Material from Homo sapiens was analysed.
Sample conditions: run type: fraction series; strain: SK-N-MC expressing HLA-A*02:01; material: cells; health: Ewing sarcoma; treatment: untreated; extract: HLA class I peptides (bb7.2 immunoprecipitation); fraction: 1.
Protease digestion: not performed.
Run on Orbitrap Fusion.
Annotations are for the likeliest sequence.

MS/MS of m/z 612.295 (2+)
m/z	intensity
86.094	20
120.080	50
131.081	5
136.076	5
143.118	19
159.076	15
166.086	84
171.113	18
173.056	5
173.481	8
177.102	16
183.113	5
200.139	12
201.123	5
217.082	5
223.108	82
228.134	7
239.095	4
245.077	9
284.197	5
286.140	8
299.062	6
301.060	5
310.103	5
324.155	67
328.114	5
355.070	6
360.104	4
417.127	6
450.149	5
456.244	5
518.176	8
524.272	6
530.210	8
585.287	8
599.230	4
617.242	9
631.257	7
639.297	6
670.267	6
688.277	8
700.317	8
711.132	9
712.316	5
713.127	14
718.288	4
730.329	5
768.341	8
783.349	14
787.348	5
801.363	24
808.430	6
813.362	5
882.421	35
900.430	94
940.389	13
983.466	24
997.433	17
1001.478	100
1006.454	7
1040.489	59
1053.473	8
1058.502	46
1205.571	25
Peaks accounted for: y1 +F at 166.086, y2 +G at 223.108, y3 +T at 324.155, y5 +TV at 524.272, y6 +D at 639.297, y7 +E at 768.341, y9 +GD at 940.389, y10 +I at 1053.473, b2 +AV at 171.113, b3 +I at 284.197, b5 +GD at 456.244, b6 +E at 585.287, b7 +D at 700.317, b8 +T at 801.363, b9 +V at 900.430, b10 +T at 1001.478, b11 +G at 1058.502, b8-H2O at 783.349, b9-H2O at 882.421, b10-H2O at 983.466, b11-H2O at 1040.489, a2 at 143.118, int TG-CO at 131.081, int TG at 159.076, int GD at 173.056, int TV-H2O at 183.113, int TV at 201.123, int DT at 217.082, int DE at 245.077, int IGD at 286.140, int DED at 360.104, int GDED at 417.127, immonium L/I at 86.094, immonium F at 120.080
Rank 1: AVIGDEDTVTGF (almost certain)
Modified residues: none; Explained intensity: 79%; Bonds covered: 9 of 11; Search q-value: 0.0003; From protein: V-type proton ATPase subunit F (ATP6V1F, Q16864); Species: Homo sapiens; Residues the ladder does not order: A1-V2, G4-D5